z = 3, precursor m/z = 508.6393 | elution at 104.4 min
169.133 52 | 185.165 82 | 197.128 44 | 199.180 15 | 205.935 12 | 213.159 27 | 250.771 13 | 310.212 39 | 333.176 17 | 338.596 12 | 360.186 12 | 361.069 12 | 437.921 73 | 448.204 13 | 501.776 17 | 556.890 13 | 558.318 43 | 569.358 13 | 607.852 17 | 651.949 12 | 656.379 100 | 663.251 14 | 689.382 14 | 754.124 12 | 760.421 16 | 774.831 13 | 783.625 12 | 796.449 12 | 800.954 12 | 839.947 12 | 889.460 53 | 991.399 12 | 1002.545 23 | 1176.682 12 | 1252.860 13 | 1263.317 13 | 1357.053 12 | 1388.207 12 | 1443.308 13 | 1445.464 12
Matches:
* VLPVLIEALKDGEK (0.99)
Modified residues: none | Formula: C70H122N16O21 | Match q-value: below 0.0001 | Protein's organism: Chlamydomonas reinhardtii | Order not fixed by the main ion series: V1-L2, L9-K10, G12-K14
Peak annotations: {"y3": 333.176, "y4": 448.204, "y6": 689.382, "y7": 760.421, "y8": 889.460, "y9": 1002.545, "y9++": 501.776, "y10++": 558.318, "y11++": 607.852, "y12++": 656.379, "y12+++": 437.921, "b2": 213.159, "b3": 310.212, "a2": 185.165, "internal PV-CO": 169.133, "internal PV": 197.128}

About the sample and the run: In terms of species, the sample is from Chlamydomonas reinhardtii. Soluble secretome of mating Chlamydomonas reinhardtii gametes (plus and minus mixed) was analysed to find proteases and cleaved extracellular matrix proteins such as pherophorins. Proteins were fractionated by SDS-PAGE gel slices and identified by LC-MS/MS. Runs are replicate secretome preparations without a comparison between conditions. Sample conditions: material: soluble secretome of mating gametes; extract: SDS-PAGE gel slice, tryptic digest. The proteins underwent trypsin digestion. What were the spectra measured on? Orbitrap Fusion.